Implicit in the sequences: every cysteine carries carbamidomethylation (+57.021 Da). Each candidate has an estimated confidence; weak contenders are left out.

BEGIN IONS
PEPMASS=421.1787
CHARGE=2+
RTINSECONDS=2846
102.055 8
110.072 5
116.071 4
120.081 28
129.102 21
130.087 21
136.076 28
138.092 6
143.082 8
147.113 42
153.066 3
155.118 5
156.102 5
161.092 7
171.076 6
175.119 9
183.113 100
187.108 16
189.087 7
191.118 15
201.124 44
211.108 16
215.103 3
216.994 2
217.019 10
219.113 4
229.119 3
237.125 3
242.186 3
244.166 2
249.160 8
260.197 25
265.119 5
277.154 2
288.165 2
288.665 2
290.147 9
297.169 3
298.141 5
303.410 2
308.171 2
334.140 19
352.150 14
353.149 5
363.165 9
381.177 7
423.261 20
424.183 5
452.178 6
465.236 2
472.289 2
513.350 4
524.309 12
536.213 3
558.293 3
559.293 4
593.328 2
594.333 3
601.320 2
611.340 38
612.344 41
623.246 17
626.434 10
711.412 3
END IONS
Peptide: AFSMDDR (prob. 0.90)
Formula: C34H52N10O13S
Monoisotopic mass: 840.3436 Da
Explained intensity: 12%
Bonds covered: 4 of 6
Source protein: Toll-interacting protein (TOLLIP, Q9H0E2)
Precursor neutral mass: 840.343 Da
Residues the ladder does not order: A1-F2, M4-D5
What each peak is: 120.081 -> immonium F | 623.246 -> y5 | 191.118 -> a2 | 175.119 -> y1 | 290.147 -> y2 | 219.113 -> b2 | 536.213 -> y4

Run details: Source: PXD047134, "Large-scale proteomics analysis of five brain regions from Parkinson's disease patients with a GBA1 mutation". Sample from Homo sapiens. Sample conditions: material: brain tissue; clinical group: idiopathic Parkinson's disease. Proteins were digested with trypsin. MS/MS on Q Exactive HF, fragmentation by HCD.